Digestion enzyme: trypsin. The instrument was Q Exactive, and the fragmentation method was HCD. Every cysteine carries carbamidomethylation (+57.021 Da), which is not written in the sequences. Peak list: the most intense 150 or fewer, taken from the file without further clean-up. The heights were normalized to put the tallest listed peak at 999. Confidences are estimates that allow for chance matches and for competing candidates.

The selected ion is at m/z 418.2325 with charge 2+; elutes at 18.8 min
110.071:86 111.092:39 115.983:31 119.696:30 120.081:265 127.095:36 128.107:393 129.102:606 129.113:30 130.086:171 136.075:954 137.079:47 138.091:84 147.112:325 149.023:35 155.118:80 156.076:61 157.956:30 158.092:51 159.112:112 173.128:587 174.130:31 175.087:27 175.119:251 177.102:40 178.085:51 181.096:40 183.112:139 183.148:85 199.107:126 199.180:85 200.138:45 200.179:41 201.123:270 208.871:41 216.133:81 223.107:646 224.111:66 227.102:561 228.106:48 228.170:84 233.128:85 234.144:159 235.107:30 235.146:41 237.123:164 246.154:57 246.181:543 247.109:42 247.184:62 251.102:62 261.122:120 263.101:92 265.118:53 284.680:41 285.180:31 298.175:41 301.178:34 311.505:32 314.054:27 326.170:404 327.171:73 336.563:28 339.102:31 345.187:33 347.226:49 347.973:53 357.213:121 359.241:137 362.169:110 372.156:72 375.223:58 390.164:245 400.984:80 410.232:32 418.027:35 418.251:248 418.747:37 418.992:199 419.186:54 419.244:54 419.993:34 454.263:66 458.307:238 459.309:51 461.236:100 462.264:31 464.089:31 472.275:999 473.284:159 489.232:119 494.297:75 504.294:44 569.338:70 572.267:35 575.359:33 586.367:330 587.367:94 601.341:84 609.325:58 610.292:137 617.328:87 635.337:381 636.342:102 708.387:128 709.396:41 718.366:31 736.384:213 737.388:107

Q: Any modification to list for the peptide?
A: Negative.

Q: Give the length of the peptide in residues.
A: 7 residues in total.

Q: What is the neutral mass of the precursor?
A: 834.450 Da = 2 × (m/z − 1.00728).

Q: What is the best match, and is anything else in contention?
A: VTYPEVK
Assignment confidence: high

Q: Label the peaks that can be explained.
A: 129.10 [y1-H2O+]; 130.09 [y1-NH3+]; 136.08 [imm Y]; 137.08 [imm Y 13C]; 147.11 [y1+]; 173.13 [a2+]; 174.13 [a2+ 13C]; 183.11 [b2-H2O+]; 201.12 [b2+]; 228.17 [y2-H2O+]; 246.18 [y2+]; 247.18 [y2+ 13C]; 326.17 [int PEV]; 327.17 [int PEV 13C]; 357.21 [y3-H2O+]; 362.17 [int TYP]; 372.16 [int YPE-H2O]; 375.22 [y3+]; 390.16 [int YPE]; 454.26 [y4-H2O+]; 461.24 [b4+]; 472.28 [y4+]; 489.23 [int YPEV]; 572.27 [b5-H2O+]; 617.33 [y5-H2O+]; 635.34 [y5+]; 636.34 [y5+ 13C]; 736.38 [y6+]; 737.39 [y6+ 13C]

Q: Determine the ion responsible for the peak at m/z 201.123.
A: m/z: 201.123 | Ion: b2+ | Description: the first 2 residues (VT), charge 1+